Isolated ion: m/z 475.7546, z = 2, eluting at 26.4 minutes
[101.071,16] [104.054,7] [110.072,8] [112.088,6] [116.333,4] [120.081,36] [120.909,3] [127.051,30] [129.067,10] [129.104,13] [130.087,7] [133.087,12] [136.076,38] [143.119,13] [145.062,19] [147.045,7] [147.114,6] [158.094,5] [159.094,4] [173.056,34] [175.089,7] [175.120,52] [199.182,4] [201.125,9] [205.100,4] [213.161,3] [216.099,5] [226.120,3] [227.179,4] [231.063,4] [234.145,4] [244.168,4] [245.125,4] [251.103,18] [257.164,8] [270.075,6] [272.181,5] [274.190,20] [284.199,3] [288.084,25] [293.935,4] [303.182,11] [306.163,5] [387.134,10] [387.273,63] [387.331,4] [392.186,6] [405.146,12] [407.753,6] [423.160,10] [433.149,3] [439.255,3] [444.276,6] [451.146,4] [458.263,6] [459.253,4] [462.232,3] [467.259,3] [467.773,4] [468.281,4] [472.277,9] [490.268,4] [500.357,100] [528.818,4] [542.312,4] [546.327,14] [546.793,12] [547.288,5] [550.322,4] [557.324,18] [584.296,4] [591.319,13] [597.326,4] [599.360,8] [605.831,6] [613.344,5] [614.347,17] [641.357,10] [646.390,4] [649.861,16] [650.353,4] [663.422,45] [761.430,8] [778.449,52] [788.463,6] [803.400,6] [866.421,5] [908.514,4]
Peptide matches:
#1 GDDYLLVR: almost certain, 99%
Elemental formula: C42H67N11O14 | Theoretical neutral mass: 949.4869 Da | Explained intensity: 49% | Backbone bonds with an ion: 6 of 7 | Stretches of unproven order: G1-D2
Peak annotations: 112.088 imm R-NH3 | 136.076 imm Y | 145.062 a2 | 158.094 y1-NH3 | 173.056 b2 | 175.120 y1 | 213.161 LV internal | 231.063 DD internal | 257.164 y2-NH3 | 270.075 b3-H2O | 274.190 y2 | 288.084 b3 | 387.273 y3 | 392.186 DYL internal | 451.146 b4 | 500.357 y4 | 646.390 y5-NH3 | 663.422 y5 | 761.430 y6-NH3 | 778.449 y6

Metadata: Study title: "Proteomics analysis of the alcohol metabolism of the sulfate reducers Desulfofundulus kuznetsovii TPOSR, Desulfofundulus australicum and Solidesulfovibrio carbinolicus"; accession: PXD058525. The sample: material: cells; genotype: wild type; treatment: electron donor: methanol; dose: 20 mM; medium: sulfate basal medium with cobalt and vitamin B12; time: mid-exponential phase. Protease: trypsin. Run on Orbitrap Exploris 480, fragmented with HCD.